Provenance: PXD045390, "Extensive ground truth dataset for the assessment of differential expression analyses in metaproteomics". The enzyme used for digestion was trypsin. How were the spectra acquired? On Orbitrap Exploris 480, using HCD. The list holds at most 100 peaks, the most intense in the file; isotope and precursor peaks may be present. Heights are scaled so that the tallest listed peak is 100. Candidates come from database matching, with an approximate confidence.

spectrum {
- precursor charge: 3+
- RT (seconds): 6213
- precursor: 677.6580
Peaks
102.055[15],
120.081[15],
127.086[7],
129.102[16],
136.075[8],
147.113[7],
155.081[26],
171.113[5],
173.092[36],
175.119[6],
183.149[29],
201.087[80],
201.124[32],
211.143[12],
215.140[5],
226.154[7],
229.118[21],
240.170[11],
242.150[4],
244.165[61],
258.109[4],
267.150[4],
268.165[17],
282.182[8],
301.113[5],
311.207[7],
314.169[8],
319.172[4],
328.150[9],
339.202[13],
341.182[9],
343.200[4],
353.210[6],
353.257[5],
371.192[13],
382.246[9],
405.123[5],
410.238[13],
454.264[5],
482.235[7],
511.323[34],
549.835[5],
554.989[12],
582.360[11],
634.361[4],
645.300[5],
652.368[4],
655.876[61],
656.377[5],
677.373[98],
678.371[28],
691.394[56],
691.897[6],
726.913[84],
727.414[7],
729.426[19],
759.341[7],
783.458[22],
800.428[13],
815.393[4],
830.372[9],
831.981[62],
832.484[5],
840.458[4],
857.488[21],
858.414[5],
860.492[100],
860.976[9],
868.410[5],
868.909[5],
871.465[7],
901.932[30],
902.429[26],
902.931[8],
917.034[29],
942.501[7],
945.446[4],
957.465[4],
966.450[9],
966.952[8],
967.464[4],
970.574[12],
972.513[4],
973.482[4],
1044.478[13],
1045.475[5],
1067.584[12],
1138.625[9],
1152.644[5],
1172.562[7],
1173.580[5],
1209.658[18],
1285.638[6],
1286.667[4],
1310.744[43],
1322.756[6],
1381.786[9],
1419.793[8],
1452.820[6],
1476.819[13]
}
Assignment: VESSDDILKDVANYYSGR [very likely, 90%]
Molecular formula: C87H135N23O33 | Monoisotopic mass: 2029.9593 Da | Precursor mass error: -3.5 ppm | Bond coverage: 12 of 17 | Protein: Methyltransferase domain-containing protein (GR204_25345, A0A6P0BEP2) | Organism: Rhizobium leguminosarum | Measured neutral mass: 2029.952 Da | Order not fixed by the main ion series: S4-I7, D10-V11, S16-G17
Interpreted peaks: 175.119 = y1 +R, 319.172 = y3 +SG, 482.235 = y4 +Y, 645.300 = y5 +Y, 759.341 = y6 +N, 830.372 = y7 +A, 1044.478 = y9 +DV, 1172.562 = y10 +K, 1285.638 = y11 +L, 858.414 = y15++, 901.932 = y16++ +S, 966.450 = y17++ +E, 229.118 = b2 +VE, 201.124 = a2, 102.055 = imm. E, 136.075 = imm. Y, 902.429 = y16++ iso1, 902.931 = y16++ iso2, 966.952 = y17++ iso1, 1045.475 = y9 iso1
Probably co-isolated: AEIGPIAAPDKIQFAPGLPK (3+, m/z 678.38): 147.113 = y1, 201.087 = b2, 244.165 = y2, 314.169 = b3, 371.192 = b4, 511.323 = y5, 582.360 = y6, 652.368 = b7, 729.426 = y7, 857.488 = y8, 970.574 = y9, 1310.744 = y12, 1381.786 = y13, 1452.820 = y14